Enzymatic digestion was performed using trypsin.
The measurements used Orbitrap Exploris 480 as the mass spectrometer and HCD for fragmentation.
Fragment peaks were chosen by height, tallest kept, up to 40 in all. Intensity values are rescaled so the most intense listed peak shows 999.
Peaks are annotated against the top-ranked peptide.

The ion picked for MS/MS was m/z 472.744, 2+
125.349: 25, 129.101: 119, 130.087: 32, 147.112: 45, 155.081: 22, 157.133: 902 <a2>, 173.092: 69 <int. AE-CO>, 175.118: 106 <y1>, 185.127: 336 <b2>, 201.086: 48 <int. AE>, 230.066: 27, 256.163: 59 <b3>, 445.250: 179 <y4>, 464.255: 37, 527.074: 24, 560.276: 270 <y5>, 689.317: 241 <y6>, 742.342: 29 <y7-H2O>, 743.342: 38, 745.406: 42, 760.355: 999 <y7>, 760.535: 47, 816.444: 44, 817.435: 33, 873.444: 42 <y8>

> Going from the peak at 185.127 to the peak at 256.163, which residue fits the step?
Peak-to-peak difference 71.036; matches alanine (A), residue mass 71.037.

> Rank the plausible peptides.
AIAEDGNVR, secure, 99%

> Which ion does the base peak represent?
At m/z 760.355 the ion is y7, which denotes the last 7 residues (AEDGNVR), charge 1+.

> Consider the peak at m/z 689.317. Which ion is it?
m/z: 689.317 | Ion: y6 | Description: the last 6 residues (EDGNVR), charge 1+

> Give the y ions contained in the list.
y1, y4, y5, y6, y7 and y8.